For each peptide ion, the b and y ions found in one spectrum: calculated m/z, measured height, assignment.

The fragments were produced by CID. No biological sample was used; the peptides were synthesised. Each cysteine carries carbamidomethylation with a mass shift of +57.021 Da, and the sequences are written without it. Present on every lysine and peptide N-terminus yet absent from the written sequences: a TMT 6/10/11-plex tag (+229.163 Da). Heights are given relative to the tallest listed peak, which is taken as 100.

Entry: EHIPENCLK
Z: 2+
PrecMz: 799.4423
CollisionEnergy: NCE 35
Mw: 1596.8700
mz: [359.213, 376.276, 489.360, 495.268, 496.272, 609.356, 611.808, 620.339, 649.390, 706.409, 763.433, 835.451, 892.476, 949.494, 989.529, 1102.613, 1222.609, 1239.672]
RelativeIntensity: [9, 6, 2, 3, 33, 44, 1, 2, 3, 1, 8, 3, 2, 1, 100, 7, 4, 6]
assignment: ["b1", "y1", "y2", "y6^2", "b2", "b3", "b8^2", "y8^2", "y3", "b4", "y4", "b5", "y5", "b6", "y6", "y7", "b8", "y8"]

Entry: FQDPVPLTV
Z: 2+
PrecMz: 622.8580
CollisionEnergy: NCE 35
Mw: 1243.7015
mz: [219.134, 429.271, 505.297, 816.445, 1026.582]
RelativeIntensity: [5, 72, 1, 100, 11]
assignment: ["y2", "y4", "b2", "b5", "b7"]

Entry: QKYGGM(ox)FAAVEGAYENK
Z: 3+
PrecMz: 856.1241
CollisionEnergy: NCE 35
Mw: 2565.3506
mz: [358.229, 376.276, 490.319, 496.800, 570.318, 619.361, 643.852, 679.371, 714.889, 715.487, 764.423, 782.425, 828.945, 878.550, 892.974, 910.483, 974.506, 1039.027, 1039.526, 1096.048, 1105.072, 1138.594, 1139.628, 1209.631, 1280.668]
RelativeIntensity: [4, 16, 28, 8, 12, 40, 20, 36, 60, 48, 56, 52, 100, 8, 64, 72, 32, 20, 76, 8, 4, 20, 16, 16, 8]
assignment: ["b1", "y1", "y2", "b5^2", "b6^2", "y3", "b7^2", "b8^2", "b9^2", "b2", "b10^2", "y4", "b11^2", "b3", "b13^2", "y6", "b14^2", "b15^2", "y7", "b16^2", "y16^2", "y8", "b6", "y9", "y10"]